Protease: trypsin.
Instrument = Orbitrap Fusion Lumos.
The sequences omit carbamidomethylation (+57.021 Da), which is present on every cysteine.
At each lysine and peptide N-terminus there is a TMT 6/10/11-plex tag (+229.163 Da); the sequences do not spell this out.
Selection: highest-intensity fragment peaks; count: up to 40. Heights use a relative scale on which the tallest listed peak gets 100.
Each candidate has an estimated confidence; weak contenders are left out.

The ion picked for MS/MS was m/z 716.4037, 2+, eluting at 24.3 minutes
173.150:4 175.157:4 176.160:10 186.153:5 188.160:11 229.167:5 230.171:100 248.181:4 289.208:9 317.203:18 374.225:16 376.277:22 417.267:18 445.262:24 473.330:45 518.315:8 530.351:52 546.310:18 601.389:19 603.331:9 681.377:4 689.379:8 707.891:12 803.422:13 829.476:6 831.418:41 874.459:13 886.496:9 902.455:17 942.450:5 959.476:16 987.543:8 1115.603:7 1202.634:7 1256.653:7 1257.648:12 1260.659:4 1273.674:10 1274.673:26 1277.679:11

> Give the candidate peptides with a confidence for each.
* SGATGNNAGPK (0.99)

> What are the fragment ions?
230.171,cleaved tag
289.208,a1
317.203,b1
374.225,b2
376.277,y1
417.267,a3
445.262,b3
473.330,y2
518.315,a4
530.351,y3
546.310,b4
601.389,y4
603.331,b5
707.891,p-NH3(2+)
803.422,a7
829.476,y6
831.418,b7
874.459,a8
886.496,y7
902.455,b8
942.450,b9-NH3
959.476,b9
987.543,y8
1115.603,y10

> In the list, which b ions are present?
b1, b2, b3, b4, b5, b7, b8 and b9.

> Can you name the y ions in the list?
y1, y2, y3, y4, y6, y7, y8 and y10.